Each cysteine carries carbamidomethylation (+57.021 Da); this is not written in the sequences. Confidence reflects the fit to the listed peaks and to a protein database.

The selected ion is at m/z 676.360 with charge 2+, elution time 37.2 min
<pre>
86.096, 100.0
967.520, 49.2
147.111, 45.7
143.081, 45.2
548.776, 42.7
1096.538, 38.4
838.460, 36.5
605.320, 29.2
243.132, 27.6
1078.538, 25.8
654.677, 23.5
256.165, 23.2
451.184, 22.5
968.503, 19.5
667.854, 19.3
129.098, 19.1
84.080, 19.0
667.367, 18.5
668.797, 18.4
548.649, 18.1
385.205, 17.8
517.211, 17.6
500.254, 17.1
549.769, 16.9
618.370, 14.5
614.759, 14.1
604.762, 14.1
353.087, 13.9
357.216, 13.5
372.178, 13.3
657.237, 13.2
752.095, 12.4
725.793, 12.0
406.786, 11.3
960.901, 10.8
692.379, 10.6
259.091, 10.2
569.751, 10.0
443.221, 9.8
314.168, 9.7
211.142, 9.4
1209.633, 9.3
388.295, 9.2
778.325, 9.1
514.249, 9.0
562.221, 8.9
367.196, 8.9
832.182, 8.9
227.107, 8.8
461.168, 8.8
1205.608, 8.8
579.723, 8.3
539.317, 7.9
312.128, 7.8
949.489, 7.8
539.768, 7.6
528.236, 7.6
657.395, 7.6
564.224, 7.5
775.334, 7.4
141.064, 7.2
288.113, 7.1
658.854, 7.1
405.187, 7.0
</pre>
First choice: AAIEEYGTELKK
P(correct): 99%
Molecular formula: C60H98N14O21
Bond coverage: 7 of 11
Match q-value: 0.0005
From protein: ABC transporter substrate-binding protein (oppA, I3R270)
Taxon: Haloferax mediterranei
Observed mass: 1350.705 Da
Peak assignments:
<pre>
86.096, 100.0 = immonium L/I
967.520, 49.2 = y8+
147.111, 45.7 = y1+
143.081, 45.2 = b2+
548.776, 42.7 = y9++
1096.538, 38.4 = y9+
838.460, 36.5 = y7+
605.320, 29.2 = y10++
243.132, 27.6 = int(IE)
1078.538, 25.8 = y9-H2O+
654.677, 23.5 = ?
256.165, 23.2 = b3+
451.184, 22.5 = int(EYGT)
968.503, 19.5 = ?
667.854, 19.3 = parent-NH3++
129.098, 19.1 = ?
84.080, 19.0 = immonium K-NH3
667.367, 18.5 = ?
668.797, 18.4 = ?
548.649, 18.1 = ?
385.205, 17.8 = b4+
517.211, 17.6 = ?
500.254, 17.1 = ?
549.769, 16.9 = ?
618.370, 14.5 = y5+
614.759, 14.1 = ?
604.762, 14.1 = ?
353.087, 13.9 = ?
357.216, 13.5 = ?
372.178, 13.3 = int(IEE)
657.237, 13.2 = ?
752.095, 12.4 = ?
725.793, 12.0 = ?
406.786, 11.3 = ?
960.901, 10.8 = ?
692.379, 10.6 = ?
259.091, 10.2 = int(EE)
569.751, 10.0 = ?
443.221, 9.8 = ?
314.168, 9.7 = int(AIE)
211.142, 9.4 = ?
1209.633, 9.3 = y10+
388.295, 9.2 = y3+
778.325, 9.1 = ?
514.249, 9.0 = b5+
562.221, 8.9 = ?
367.196, 8.9 = b4-H2O+
832.182, 8.9 = ?
227.107, 8.8 = ?
461.168, 8.8 = ?
1205.608, 8.8 = b11+
579.723, 8.3 = ?
539.317, 7.9 = ?
312.128, 7.8 = ?
949.489, 7.8 = y8-H2O+
539.768, 7.6 = y9-H2O++
528.236, 7.6 = ?
657.395, 7.6 = y6-H2O+
564.224, 7.5 = ?
775.334, 7.4 = ?
141.064, 7.2 = ?
288.113, 7.1 = ?
658.854, 7.1 = ?
405.187, 7.0 = ?
</pre>

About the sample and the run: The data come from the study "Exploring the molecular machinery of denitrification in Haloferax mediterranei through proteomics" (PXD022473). The origin of the sample is Haloferax mediterranei ATCC 33500. Recorded for this sample: strain: R-4 (ATCC 33500); material: membrane fraction (detergent micelles); genotype: wild type; treatment: anaerobic with 50 mM nitrate (denitrifying); time: 6 days anaerobic incubation; medium: 20% salt water with 0.5% yeast extract; extract: Triton X-100 solubilised membrane proteins; method: reversed-phase peptide LC, positive ESI QTOF, Auto MS/MS. The proteins had been digested by trypsin. Fragmentation type: CID.